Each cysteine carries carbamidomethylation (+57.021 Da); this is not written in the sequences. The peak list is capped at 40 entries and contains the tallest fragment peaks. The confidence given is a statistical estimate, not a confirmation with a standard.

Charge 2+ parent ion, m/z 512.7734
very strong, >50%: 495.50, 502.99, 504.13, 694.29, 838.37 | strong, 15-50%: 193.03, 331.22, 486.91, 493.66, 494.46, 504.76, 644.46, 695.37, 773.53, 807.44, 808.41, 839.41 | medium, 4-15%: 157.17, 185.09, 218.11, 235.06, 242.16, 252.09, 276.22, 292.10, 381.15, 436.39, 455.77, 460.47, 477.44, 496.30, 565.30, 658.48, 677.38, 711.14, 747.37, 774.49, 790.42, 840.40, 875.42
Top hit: NHEALEIKA
Match confidence: 0.99
Calculated monoisotopic mass: 1023.5349 Da | Error: -2.6 ppm | Explained intensity: 45% | Cleavages seen: 6 of 8 | From protein: Large ribosomal subunit protein uL10 (rplJ, P42923) | Protein's organism: Bacillus subtilis
Peak identities: y2 218.11; b2-NH3 235.06; b2 252.09; y3 331.22; b3 381.15; y8++ 455.77; p-H2O++ 504.13; b5 565.30; y6 644.46; b6-NH3 677.38; b6 694.29; b6 isotope 695.37; y7 773.53; y7 isotope 774.49; b7-NH3 790.42; b7 807.44; b7 isotope 808.41

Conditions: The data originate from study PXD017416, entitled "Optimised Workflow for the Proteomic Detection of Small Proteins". This one is from Bacillus subtilis subsp. subtilis str. 168. Recorded for this sample: strain: 168 trp+; material: cells (intracellular proteins); extract: Lys-C digest; method: LTQ Orbitrap Elite, CID. Fragmentation used: CID. Fragments were measured at unit resolution, so match them within 0.5 m/z.